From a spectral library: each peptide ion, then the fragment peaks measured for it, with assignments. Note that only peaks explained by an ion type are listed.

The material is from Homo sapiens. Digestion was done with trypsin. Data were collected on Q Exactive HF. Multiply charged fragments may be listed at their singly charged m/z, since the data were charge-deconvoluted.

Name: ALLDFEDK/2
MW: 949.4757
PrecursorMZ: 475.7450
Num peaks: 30
147.11 13 y1+
157.13 100 a2+
185.13 29 b2+
199.18 7 int(LL-CO)
201.12 7 int(LD-CO)
227.07 1 int(ED-H2O)
227.17 2 int(LL)
229.12 9 int(LD)
235.11 13 int(DF-CO)
244.13 5 y2-H2O+
245.08 3 int(ED)
245.11 2 y2-NH3+
249.12 5 int(FE-CO)
262.14 68 y2+
263.10 10 int(DF)
277.12 8 int(FE)
373.17 18 y3-H2O+
376.19 7 int(LDF)
391.18 11 y3+
392.14 13 int(DFE)
505.23 3 int(LDFE)
507.17 5 int(DFED)
520.24 2 y4-H2O+
538.25 42 y4+
635.27 2 y5-H2O+
636.25 2 y5-NH3+
653.28 43 y5+
748.34 2 y6-H2O+
766.36 56 y6+
879.44 2 y7+
Confidence in the match: 99%

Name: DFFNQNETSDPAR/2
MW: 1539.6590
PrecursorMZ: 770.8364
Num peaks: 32
158.09 2 y1-NH3+
169.10 2 int(PA)
175.12 16 y1+
213.09 2 int(DP)
226.08 4 int(NE-H2O)
235.11 44 a2+
243.11 6 int(NQ)
244.09 2 int(NE)
245.09 2 b2-H2O+
246.15 2 y2+
262.12 9 int(FN)
263.10 25 b2+
325.20 3 y3-H2O+
326.18 7 y3-NH3+
343.21 100 y3+
392.16 2 b3-H2O+
410.17 5 b3+
458.23 6 y4+
507.19 2 b4-NH3+
524.21 3 b4+
545.27 11 y5+
646.31 20 y6+
652.27 3 b5+
757.35 5 y7-H2O+
775.36 13 y7+
872.37 5 y8-NH3+
889.40 29 y8+
1000.43 12 y9-NH3+
1017.45 12 y9+
1114.47 4 y10-NH3+
1131.50 16 y10+
1278.55 7 y11+
Confidence in the match: 99%

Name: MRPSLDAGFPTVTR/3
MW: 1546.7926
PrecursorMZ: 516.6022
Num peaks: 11
158.09 8 y1-NH3+
175.12 52 y1+
271.12 8 b2-NH3+
288.15 5 b2+
375.23 11 y3+
476.28 21 y4+
556.31 5 y5-NH3+
573.33 100 y5+
700.34 26 b6+
777.43 5 y7+
828.40 49 b8+
Confidence in the match: 99%